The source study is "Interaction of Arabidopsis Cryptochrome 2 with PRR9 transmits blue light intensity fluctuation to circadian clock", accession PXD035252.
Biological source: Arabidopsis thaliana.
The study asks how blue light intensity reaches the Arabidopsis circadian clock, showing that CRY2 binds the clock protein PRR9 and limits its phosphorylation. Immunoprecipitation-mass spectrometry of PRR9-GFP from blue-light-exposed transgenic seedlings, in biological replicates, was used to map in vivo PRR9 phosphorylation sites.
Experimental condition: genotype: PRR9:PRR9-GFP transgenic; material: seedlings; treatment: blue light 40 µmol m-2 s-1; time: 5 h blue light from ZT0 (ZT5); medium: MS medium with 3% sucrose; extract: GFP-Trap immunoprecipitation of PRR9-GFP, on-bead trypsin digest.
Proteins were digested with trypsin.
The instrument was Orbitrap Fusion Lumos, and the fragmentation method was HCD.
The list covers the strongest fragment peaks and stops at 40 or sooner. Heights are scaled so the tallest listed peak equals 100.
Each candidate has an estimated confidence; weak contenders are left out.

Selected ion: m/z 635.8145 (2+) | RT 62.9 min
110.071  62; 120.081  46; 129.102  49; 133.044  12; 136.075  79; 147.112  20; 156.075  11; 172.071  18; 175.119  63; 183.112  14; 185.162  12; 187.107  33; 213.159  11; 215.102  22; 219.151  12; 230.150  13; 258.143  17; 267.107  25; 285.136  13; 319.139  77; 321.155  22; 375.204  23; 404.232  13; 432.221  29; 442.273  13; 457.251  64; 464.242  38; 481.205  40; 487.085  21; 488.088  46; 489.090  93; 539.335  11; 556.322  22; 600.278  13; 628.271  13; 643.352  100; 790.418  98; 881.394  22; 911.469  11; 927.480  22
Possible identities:
1) DVEHFSVPQGR - 99%
Modifications: none
Calculated monoisotopic mass: 1269.6102 Da
Mass error: +3.3 ppm
Explained intensity: 51%
Bonds covered: 7 of 10
Measured neutral mass: 1269.614 Da
Termini: one end was not made by the enzyme
Marked peaks:
- H immonium, 110.071
- F immonium, 120.081
- y1, 175.119
- a2, 187.107
- b2, 215.102
- internal-EH, 267.107
- internal-HF, 285.136
- y4, 457.251
- y8++, 464.242
- b4, 481.205
- y5, 556.322
- a5, 600.278
- b5, 628.271
- y6, 643.352
- y7, 790.418
- y8, 927.480